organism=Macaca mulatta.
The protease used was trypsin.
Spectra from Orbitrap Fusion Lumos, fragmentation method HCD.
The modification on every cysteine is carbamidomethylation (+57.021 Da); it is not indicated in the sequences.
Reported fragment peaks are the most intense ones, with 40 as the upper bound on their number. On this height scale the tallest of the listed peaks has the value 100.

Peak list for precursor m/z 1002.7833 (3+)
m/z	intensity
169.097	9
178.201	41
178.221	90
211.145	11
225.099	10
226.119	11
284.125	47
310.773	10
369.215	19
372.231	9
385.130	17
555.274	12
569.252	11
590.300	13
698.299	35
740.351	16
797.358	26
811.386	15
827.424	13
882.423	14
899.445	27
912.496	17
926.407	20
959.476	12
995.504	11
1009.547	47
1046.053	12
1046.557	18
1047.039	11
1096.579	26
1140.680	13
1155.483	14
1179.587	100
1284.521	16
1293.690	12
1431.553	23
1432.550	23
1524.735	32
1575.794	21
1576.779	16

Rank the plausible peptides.
SHCLAEVENDEM[Oxidation]PADLPSLAADYVESK (near certain)

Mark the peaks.
169.097 (internal PA); 211.145 (internal LP); 225.099 (b_2); 284.125 (internal PAD); 369.215 (internal PSLA); 385.130 (b_3); 569.252 (b_5); 590.300 (y_11^2+); 698.299 (b_6); 740.351 (y_6); 797.358 (b_7); 811.386 (y_7); 882.423 (y_8); 926.407 (b_8); 995.504 (y_9); 1155.483 (b_10); 1179.587 (y_11); 1284.521 (b_11); 1431.553 (b_12); 1432.550 (b_12 isotope); 1575.794 (y_15)

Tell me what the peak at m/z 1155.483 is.
At m/z 1155.483: b_10, corresponding to the first 10 residues (SHCLAEVEND), charge 1+.

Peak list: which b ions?
b2, b3, b5, b6, b7, b8, b10, b11 and b12.